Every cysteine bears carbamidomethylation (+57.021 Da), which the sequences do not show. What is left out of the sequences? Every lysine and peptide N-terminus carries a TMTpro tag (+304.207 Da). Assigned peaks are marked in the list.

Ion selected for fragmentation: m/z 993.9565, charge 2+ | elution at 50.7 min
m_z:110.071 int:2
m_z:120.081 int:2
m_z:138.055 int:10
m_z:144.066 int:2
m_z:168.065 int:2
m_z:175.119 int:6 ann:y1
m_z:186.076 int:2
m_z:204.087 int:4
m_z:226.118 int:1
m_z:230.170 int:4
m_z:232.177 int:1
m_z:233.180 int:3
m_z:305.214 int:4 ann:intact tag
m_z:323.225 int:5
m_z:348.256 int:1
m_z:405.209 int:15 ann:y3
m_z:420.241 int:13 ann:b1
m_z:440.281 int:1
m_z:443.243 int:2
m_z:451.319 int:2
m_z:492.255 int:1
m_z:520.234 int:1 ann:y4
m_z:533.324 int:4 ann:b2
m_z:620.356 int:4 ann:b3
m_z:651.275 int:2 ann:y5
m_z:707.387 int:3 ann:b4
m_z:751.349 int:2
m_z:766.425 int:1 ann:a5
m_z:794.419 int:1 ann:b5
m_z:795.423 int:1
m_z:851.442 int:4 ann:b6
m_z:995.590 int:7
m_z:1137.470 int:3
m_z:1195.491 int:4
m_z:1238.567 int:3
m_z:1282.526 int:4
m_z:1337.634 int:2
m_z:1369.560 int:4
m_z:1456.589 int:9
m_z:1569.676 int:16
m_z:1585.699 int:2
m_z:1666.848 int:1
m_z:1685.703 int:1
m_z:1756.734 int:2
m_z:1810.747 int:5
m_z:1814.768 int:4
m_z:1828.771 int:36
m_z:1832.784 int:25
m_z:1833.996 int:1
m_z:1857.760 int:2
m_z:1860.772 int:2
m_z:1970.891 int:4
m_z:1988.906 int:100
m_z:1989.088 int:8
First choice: DISSSGPCEVMDTER
Certainty: 99%
Modified residues: only the fixed ones | Formula: C73[13C]7H132N20[15N]2O32S2 | Calculated mass: 1985.8995 Da | Share of listed intensity explained: 16% | Protein: peptidylprolyl isomerase (Fkbp15, A0A8I6A7U0) | Taxon: Rattus norvegicus | Order taken from the database: P7-V10, T13-E14

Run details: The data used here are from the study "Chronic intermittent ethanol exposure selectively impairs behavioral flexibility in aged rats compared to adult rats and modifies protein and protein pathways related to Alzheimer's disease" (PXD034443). Sample origin: Rattus norvegicus. The proteins were cleaved with trypsin. The instrument in this experiment was Q Exactive HF.